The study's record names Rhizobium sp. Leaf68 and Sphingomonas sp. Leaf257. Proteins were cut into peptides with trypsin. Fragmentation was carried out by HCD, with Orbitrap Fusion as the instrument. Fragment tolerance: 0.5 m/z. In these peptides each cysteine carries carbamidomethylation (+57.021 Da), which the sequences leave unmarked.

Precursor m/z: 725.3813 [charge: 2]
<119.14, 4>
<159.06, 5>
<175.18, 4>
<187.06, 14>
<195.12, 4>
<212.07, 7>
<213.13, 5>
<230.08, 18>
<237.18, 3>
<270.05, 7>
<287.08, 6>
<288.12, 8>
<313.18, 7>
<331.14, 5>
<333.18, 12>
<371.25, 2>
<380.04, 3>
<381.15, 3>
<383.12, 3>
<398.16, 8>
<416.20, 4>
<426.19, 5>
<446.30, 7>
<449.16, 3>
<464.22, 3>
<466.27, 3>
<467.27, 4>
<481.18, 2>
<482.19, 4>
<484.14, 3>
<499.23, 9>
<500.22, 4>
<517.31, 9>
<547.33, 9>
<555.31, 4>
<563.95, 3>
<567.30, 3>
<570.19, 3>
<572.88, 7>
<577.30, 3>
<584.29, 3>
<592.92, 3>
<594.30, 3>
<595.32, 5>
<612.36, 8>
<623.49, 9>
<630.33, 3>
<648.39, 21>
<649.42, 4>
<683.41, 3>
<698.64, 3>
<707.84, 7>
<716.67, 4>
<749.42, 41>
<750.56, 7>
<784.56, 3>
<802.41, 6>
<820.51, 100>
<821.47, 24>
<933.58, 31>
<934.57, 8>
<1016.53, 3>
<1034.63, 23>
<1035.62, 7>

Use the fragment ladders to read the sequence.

Precursor (2+) at m/z 725.3813: neutral mass 1448.748 Da.

y ions: C-terminus first, starting mass water plus a proton (19.018):
y1 175.18: +156.16 = R
y3 333.18: +158.00 = a gap (could be A + S, or G + T, in either order)
y4 446.30: +113.12 = L/I
y5 547.33: +101.03 = T
y6 648.39: +101.06 = T
y7 749.42: +101.03 = T
y8 820.51: +71.09 = A
y9 933.58: +113.07 = L/I
y10 1034.63: +101.05 = T
MH+ minus the last y ion: 415.13 = an unassigned stretch

b ions, from the N-terminus, starting at a proton (1.007):
b? 187.06: +186.05 = a gap (could be W, or A + D, or E + G, or S + V, in either order)
b? 288.12: +101.06 = T
b? 416.20: +128.08 = K/Q
b? 517.31: +101.11 = T

These singly charged ions give only part of the sequence: [186.05 Da]T(K/Q)TLATTTL[158.00 Da]R. L = Leu or Ile.

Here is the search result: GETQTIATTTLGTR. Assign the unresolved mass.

186.05: GE, 186.064 by calculation
158.00: GT, 158.069 by calculation
The peptide's calculated mass is 1448.747 Da.

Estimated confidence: very strong, 99%
Annotated peaks: 159.06: a2; 175.18: y1; 187.06: b2; 270.05: b3-H2O; 288.12: b3; 333.18: y3; 398.16: b4-H2O; 416.20: b4; 446.30: y4; 467.27: y9^2+; 499.23: b5-H2O; 517.31: b5; 547.33: y5; 612.36: b6-H2O; 623.49: y12-H2O^2+; 648.39: y6; 649.42: y6 13C; 683.41: b7-H2O; 749.42: y7; 750.56: y7 13C; 820.51: y8; 821.47: y8 13C; 933.58: y9; 934.57: y9 13C; 1016.53: y10-H2O; 1034.63: y10; 1035.62: y10 13C